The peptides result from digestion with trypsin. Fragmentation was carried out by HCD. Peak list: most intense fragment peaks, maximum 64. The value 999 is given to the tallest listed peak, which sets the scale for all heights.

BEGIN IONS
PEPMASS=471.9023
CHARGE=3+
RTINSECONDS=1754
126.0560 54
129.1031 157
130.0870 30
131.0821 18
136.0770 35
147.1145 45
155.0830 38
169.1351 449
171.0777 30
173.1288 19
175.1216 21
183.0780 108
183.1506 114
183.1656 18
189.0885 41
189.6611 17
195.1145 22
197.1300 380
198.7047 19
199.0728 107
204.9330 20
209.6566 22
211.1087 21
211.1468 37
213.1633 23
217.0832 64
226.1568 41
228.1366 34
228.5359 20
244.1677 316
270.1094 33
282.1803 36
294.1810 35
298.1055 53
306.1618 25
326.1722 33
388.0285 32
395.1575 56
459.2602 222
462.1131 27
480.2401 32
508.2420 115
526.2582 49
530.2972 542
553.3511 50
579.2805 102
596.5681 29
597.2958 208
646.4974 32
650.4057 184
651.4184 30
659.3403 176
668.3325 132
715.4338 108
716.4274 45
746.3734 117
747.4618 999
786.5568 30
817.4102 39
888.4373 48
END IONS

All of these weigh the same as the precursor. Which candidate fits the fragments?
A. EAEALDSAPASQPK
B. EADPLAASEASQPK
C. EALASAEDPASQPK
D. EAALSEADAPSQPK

Answer: B, EADPLAASEASQPK. Matched ions (b and y): 4 for A, 11 for B, 4 for C and 3 for D.

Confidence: confident, 99%
Peaks accounted for: 129.1031 (y1-18) | 130.0870 (y1-17) | 147.1145 (y1) | 183.0780 (b2-18) | 226.1568 (y2-18) | 244.1677 (y2) | 298.1055 (b3-18) | 326.1722 (DPL internal) | 395.1575 (b4-18) | 459.2602 (y4) | 508.2420 (b5-18) | 526.2582 (b5) | 530.2972 (y5) | 579.2805 (b6-18) | 597.2958 (b6) | 659.3403 (y6) | 668.3325 (b7) | 746.3734 (y7) | 817.4102 (y8) | 888.4373 (y9)